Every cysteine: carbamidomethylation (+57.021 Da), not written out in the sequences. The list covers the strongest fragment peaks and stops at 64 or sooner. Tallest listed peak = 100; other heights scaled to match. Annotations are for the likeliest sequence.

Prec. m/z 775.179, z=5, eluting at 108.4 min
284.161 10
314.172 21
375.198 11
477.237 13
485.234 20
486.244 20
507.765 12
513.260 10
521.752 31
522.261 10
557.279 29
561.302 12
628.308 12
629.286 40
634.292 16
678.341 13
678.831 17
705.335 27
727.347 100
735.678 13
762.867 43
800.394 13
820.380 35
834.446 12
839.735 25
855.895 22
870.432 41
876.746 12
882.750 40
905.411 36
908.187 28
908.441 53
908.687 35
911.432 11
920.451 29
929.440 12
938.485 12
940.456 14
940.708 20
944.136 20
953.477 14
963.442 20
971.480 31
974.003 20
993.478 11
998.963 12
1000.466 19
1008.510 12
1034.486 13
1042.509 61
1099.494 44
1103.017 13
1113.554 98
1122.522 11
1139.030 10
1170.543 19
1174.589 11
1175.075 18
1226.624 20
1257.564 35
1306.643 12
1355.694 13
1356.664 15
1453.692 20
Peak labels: int(PVS) at 284.161; b3 at 314.172; y3 at 375.198; b9-H2O^2+ at 477.237; y14^3+ at 485.234; b9^2+ at 486.244; b11^2+ at 557.279; y12^2+ at 629.286; y5 at 634.292; b13^2+ at 678.341; y13^2+ at 678.831; y6 at 705.335; y14^2+ at 727.347; y22^3+ at 735.678; y15^2+ at 762.867; y16^2+ at 820.380; b16^2+ at 834.446; y25^3+ at 839.735; y17^2+ at 855.895; b8 at 870.432; y26^3+ at 882.750; y8 at 905.411; y27^3+ at 920.451; b18^2+ at 938.485; b29^3+ at 944.136; b9-H2O at 953.477; y19^2+ at 963.442; b9 at 971.480; b19^2+ at 974.003; y20^2+ at 998.963; b20-H2O^2+ at 1008.510; y21^2+ at 1034.486; b10 at 1042.509; y10 at 1099.494; y22^2+ at 1103.017; b11 at 1113.554; y11 at 1170.543; b23^2+ at 1174.589; b12 at 1226.624; y12 at 1257.564; b13 at 1355.694; y14 at 1453.692
Proposed peptide: LEAIRDGDTAALELQAHAASQADAPVSAGHEAAMQAER
Assignment confidence: firm
Mods: none; Elemental formula: C160H259N51O59S; Theoretical neutral mass: 3870.8555 Da; Bond coverage: 24 of 37; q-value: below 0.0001; Protein match: Kinteoplast poly(A) polymerase complex 1 subunit (LtaPh_3228700, A0A640KPE5); Location: 458-495

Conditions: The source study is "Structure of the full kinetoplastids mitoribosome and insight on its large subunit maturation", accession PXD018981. Species listed for the study: Leishmania tarentolae and Trypanosoma cruzi cruzi. Cleaved with trypsin. Instrument: Q Exactive (fragmentation by HCD).